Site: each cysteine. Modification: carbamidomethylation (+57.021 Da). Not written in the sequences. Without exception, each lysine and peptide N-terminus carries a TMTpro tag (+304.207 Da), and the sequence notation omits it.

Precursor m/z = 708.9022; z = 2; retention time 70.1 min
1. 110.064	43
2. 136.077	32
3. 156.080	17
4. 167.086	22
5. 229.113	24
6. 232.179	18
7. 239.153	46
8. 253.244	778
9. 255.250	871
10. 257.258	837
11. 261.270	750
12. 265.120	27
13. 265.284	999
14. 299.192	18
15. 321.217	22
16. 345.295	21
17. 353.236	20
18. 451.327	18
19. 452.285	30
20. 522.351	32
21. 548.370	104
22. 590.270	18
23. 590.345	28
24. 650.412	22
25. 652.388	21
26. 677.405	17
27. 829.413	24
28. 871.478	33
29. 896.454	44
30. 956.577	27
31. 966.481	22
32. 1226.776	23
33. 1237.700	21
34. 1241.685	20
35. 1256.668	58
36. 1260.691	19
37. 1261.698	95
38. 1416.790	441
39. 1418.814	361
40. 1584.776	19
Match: FAEDQAK
Est. probability: 0.90
PTMs: only the fixed ones
Calculated monoisotopic mass: 1415.7906 Da
Precursor error: -0.5 ppm
Bond coverage: 4 of 6
Source protein: Ribonucleases P/MRP protein subunit POP1 isoform X2 (Pop1, A0A9J7KD65)
Residues: 712-718
Marked peaks: y1 +K 451.33; y2 +A 522.35; y3 +Q 650.41; b1 +F 452.29; b6 966.48; precursor 1416.79

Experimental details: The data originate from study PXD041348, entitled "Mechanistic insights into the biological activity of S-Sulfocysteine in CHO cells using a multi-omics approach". Species of origin: Cricetulus griseus. Conditions of this sample: run type: fraction series; strain: CHO-K1 GS; material: cells; extract: tryptic peptides, high pH reversed-phase fraction; fraction: fraction 2. The digest was prepared with trypsin. Acquired on timsTOF Pro.